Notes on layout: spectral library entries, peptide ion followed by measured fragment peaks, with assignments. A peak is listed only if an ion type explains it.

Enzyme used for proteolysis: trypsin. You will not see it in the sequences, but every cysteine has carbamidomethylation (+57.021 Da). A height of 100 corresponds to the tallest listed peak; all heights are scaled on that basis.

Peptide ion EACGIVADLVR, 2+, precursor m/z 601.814
mass: 102.0551; height: 8; ann: a1
mass: 133.0430; height: 28; ann: immonium C(cam)
mass: 158.0923; height: 3; ann: y1-17
mass: 173.0918; height: 11; ann: a2
mass: 175.1188; height: 32; ann: y1
mass: 183.0760; height: 11; ann: b2-18
mass: 201.0869; height: 7; ann: b2
mass: 257.1602; height: 4; ann: y2-17
mass: 284.1961; height: 8; ann: internal IVA
mass: 286.1391; height: 11; ann: internal VAD
mass: 300.1545; height: 25; ann: internal ADL
mass: 331.1433; height: 13; ann: internal CGI
mass: 343.1065; height: 19; ann: b3-18
mass: 361.1167; height: 6; ann: b3
mass: 370.2442; height: 7; ann: y3-17
mass: 387.2704; height: 26; ann: y3
mass: 399.2232; height: 3; ann: internal IVAD
mass: 400.1277; height: 18; ann: b4-18
mass: 418.1378; height: 3; ann: b4
mass: 501.7725; height: 3; ann: y9^2
mass: 502.2968; height: 11; ann: y4
mass: 513.2108; height: 3; ann: b5-18
mass: 573.3349; height: 49; ann: y5
mass: 672.4030; height: 100; ann: y6
mass: 785.4882; height: 18; ann: y7
mass: 842.5079; height: 57; ann: y8
mass: 1002.5408; height: 15; ann: y9
Confidence in the match: firm

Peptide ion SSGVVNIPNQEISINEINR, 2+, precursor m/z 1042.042
mass: 173.1281; height: 1; ann: internal IS-28
mass: 175.1185; height: 4; ann: y1
mass: 200.1389; height: 1; ann: internal NI-28
mass: 201.1231; height: 3; ann: internal IS
mass: 214.0814; height: 1; ann: b3-18
mass: 214.1183; height: 3; ann: internal VN
mass: 228.1336; height: 2; ann: internal NI
mass: 232.0921; height: 2; ann: b3
mass: 258.1082; height: 1; ann: internal QE
mass: 303.1630; height: 7; ann: a4
mass: 313.1505; height: 3; ann: b4-18
mass: 331.1602; height: 12; ann: b4
mass: 402.2416; height: 1; ann: y3
mass: 412.2174; height: 1; ann: b5-18
mass: 430.2277; height: 5; ann: b5
mass: 469.2041; height: 2; ann: internal PNQE
mass: 526.2601; height: 2; ann: b6-18
mass: 527.2429; height: 7; ann: b6-17
mass: 531.2892; height: 1; ann: y4
mass: 544.2717; height: 6; ann: b6
mass: 582.2877; height: 2; ann: internal PNQEI
mass: 629.3606; height: 4; ann: a7
mass: 639.3444; height: 1; ann: b7-18
mass: 640.3267; height: 5; ann: b7-17
mass: 645.3314; height: 6; ann: y5
mass: 657.3546; height: 14; ann: b7
mass: 713.8654; height: 6; ann: y12^2
mass: 758.4134; height: 2; ann: y6
mass: 845.4438; height: 11; ann: y7
mass: 958.5259; height: 5; ann: y8
mass: 1087.5693; height: 5; ann: y9
mass: 1215.6277; height: 2; ann: y10
mass: 1329.6664; height: 3; ann: y11
mass: 1409.6910; height: 5; ann: y12-17
mass: 1426.7245; height: 100; ann: y12
mass: 1539.8003; height: 5; ann: y13
mass: 1653.8459; height: 7; ann: y14
mass: 1752.9059; height: 1; ann: y15
Confidence in the match: firm